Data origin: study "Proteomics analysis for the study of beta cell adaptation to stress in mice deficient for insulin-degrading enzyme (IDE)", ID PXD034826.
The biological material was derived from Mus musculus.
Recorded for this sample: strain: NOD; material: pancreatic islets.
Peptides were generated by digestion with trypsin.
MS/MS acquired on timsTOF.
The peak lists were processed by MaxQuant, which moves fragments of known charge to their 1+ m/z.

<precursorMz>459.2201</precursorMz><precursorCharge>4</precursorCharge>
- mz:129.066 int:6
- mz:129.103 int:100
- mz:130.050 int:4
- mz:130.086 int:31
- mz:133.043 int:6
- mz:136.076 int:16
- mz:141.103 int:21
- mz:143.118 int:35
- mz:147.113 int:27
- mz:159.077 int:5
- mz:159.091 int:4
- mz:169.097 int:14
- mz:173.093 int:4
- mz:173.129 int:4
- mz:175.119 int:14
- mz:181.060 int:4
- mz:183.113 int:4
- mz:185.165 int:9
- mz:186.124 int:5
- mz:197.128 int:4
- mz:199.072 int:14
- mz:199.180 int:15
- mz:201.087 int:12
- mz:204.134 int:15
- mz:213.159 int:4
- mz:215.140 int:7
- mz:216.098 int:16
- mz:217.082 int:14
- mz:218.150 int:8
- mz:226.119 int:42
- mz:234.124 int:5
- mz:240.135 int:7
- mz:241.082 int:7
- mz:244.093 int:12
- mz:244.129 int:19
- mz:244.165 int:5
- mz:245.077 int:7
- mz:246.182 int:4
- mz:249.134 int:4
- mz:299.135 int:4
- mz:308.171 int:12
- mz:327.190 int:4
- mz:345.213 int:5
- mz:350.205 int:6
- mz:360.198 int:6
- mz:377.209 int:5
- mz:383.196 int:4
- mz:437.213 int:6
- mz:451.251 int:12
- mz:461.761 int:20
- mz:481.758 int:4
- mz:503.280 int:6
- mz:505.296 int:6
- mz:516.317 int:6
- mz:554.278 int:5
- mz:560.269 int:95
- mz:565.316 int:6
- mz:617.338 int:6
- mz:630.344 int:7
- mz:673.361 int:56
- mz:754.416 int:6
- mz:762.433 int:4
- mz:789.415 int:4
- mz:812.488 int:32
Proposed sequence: [Carbamidomethyl]-IHEGC[Carbamidomethyl]EEPATHNALAK - 0.70; alternatively something unlisted - 0.30
Precursor neutral mass: 1832.851 Da
Fragment matches:
  129.10 y1-H2O
  130.09 y1-NH3
  133.04 Imm-C(cam)
  143.12 a1
  147.11 y1
  218.15 y2
  308.17 b2
  327.19 y6++
  437.21 b3
  461.76 y9++
  516.32 y5
  754.42 y7